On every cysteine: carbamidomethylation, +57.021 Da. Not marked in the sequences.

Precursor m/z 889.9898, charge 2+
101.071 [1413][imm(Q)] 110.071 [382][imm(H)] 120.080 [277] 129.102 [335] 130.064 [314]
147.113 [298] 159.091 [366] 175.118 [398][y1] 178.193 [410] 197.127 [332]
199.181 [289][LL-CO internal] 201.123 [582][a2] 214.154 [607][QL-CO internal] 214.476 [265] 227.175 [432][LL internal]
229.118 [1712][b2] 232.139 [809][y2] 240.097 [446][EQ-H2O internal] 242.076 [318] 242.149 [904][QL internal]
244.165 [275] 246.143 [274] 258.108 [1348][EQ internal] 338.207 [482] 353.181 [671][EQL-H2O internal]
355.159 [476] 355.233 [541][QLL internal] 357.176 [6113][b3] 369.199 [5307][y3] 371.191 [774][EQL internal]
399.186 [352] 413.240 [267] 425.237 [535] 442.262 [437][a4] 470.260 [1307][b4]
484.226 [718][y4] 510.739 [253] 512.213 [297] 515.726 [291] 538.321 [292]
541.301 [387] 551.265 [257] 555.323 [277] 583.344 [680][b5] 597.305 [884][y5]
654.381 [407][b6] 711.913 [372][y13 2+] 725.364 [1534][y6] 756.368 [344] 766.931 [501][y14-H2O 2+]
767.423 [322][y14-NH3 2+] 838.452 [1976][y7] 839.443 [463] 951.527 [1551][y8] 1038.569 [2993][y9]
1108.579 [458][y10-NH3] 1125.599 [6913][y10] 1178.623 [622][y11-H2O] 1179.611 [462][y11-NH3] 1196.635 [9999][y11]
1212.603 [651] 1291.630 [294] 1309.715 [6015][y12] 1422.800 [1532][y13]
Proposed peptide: VEQLLASSLLQLDHGR (99%)
Modifications: none
Monoisotopic mass: 1777.9686 Da
Precursor error: -2.0 ppm
Backbone bonds with an ion: 14 of 15
Measured neutral mass: 1777.965 Da

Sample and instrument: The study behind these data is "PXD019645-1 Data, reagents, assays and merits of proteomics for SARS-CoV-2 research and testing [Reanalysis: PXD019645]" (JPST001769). Proteins were proteolysed with trypsin. The instrument in this experiment was Orbitrap Fusion Lumos.